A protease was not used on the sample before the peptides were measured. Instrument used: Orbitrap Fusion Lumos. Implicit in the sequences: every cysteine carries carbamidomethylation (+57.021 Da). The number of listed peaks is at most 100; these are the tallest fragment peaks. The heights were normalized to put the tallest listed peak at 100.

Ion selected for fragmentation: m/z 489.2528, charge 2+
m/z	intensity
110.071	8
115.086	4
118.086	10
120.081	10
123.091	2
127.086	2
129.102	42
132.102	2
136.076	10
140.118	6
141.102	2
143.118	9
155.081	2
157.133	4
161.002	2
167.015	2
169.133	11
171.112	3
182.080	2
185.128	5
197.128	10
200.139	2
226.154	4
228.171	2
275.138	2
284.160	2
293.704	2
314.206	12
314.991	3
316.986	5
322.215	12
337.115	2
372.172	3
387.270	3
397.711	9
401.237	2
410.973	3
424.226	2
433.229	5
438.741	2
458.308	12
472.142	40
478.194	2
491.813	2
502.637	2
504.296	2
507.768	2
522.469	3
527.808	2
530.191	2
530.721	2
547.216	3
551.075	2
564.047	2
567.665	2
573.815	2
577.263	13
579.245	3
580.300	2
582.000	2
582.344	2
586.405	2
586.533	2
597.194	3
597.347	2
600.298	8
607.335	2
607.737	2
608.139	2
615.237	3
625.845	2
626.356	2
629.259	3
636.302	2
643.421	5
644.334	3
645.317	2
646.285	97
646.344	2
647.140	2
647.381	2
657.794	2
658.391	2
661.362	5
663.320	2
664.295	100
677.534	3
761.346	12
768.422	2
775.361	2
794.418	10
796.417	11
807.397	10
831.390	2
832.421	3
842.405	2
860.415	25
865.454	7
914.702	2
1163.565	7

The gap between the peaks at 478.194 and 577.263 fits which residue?
The residue mass of valine (V) is 99.068, which matches the gap of 99.069.

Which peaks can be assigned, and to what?
118.086: y1, 169.133: int(PV-CO), 197.128: int(PV), 284.160: int(VSP), 314.206: y3, 372.172: b7-H2O++, 401.237: y4, 478.194: b4, 577.263: b5, 600.298: b6-CH4SO, 636.302: a6, 646.285: b6-H2O, 664.295: b6, 761.346: b7, 796.417: b8-CH4SO, 831.390: y8-H2O, 832.421: a8, 842.405: b8-H2O, 860.415: b8

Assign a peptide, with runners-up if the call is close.
  KM[Oxidation]SDVSPVV | 0.99

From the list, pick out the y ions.
y1, y3 and y4.

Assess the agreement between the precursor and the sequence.
Compared with the calculated m/z (489.2522), the error amounts to +1.1 ppm.

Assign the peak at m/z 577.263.
Ion: b5. m/z: 577.263. Corresponds to the first 5 residues (KMSDV), charge 1+.